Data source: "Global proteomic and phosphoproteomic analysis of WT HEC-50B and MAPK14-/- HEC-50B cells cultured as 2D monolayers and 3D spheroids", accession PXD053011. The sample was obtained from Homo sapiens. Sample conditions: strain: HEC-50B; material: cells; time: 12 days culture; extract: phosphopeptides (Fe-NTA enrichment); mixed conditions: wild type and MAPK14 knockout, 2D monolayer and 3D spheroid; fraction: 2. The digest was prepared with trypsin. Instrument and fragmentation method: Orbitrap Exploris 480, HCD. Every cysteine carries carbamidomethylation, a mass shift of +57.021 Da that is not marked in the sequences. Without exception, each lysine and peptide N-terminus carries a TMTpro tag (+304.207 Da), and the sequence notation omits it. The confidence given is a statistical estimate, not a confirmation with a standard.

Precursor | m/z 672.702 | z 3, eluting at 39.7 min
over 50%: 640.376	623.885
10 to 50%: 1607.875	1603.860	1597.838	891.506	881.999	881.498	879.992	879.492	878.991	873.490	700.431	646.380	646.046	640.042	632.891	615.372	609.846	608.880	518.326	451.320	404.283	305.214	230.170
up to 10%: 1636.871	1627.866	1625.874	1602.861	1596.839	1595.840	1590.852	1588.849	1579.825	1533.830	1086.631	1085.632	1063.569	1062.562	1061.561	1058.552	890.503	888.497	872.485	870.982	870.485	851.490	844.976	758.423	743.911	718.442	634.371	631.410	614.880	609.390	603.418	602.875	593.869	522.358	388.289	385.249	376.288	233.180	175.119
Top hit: VNLS(+79.97)PNRNQSAK
Confidence: 0.99
Chemical formula: C70[13C]14H145N22[15N]4O28P
Share of listed intensity explained: 30%
Cleavages seen: 8 of 11
From protein: Insulin receptor substrate 1 (IRS1, P35568)
Precursor neutral mass: 2015.084 Da
Residues whose order the peaks leave open: P5-R7, N8-Q9
Ions assigned: {"451.320": "y1", "522.358": "y2", "609.390": "y3", "851.490": "y5", "609.846": "y8 2+", "404.283": "b1", "518.326": "b2", "631.410": "b3", "700.431": "b4-H3PO4", "376.288": "a1", "603.418": "a3", "640.042": "precursor-H3PO4 3+", "305.214": "intact tag", "640.376": "precursor-H3PO4 3+ isotope"}